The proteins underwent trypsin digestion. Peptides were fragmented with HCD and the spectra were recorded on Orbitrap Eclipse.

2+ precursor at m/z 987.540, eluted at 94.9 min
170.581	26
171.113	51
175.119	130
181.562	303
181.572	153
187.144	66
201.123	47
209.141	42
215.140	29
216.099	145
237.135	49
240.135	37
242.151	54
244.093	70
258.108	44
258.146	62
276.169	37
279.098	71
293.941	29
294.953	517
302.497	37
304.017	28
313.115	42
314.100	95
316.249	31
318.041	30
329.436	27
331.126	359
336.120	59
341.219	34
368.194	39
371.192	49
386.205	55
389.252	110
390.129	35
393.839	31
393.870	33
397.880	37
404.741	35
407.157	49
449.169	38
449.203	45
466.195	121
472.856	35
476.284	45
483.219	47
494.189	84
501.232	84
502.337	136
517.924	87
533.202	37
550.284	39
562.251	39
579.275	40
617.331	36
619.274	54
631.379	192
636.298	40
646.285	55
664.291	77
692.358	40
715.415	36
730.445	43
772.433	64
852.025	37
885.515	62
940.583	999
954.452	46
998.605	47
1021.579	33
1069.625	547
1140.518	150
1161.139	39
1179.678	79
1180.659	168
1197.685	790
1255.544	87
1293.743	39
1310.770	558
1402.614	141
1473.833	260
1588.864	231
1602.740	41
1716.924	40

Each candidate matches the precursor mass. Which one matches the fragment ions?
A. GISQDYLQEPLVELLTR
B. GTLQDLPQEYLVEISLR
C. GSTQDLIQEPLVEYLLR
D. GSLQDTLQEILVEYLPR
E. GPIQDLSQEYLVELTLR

Answer: A, GISQDYLQEPLVELLTR. Matched ions (b and y): 18 for A, 1 for B, 1 for C, 7 for D and 5 for E.

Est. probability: 99%
Assignments: 171.11: b2, 175.12: y1, 187.14: int. LT-28, 201.12: int. IS, 215.14: int. LT, 216.10: int. SQ, 240.14: b3-18, 242.15: int. LQ, 244.09: int. QD, 258.11: int. QE, 258.15: b3, 276.17: y2, 279.10: int. DY, 313.12: int. SQD-18, 331.13: int. SQD, 368.19: b4-18, 371.19: int. LQE, 386.21: b4, 389.25: y3, 407.16: int. QDY, 483.22: b5-18, 494.19: int. SQDY, 501.23: b5, 502.34: y4, 631.38: y5, 636.30: a6, 646.29: b6-18, 664.29: b6, 730.45: y6, 940.58: y8, 1069.63: y9, 1179.68: y10-18, 1180.66: y10-17, 1197.69: y10, 1293.74: y11-17, 1310.77: y11, 1473.83: y12, 1588.86: y13, 1716.92: y14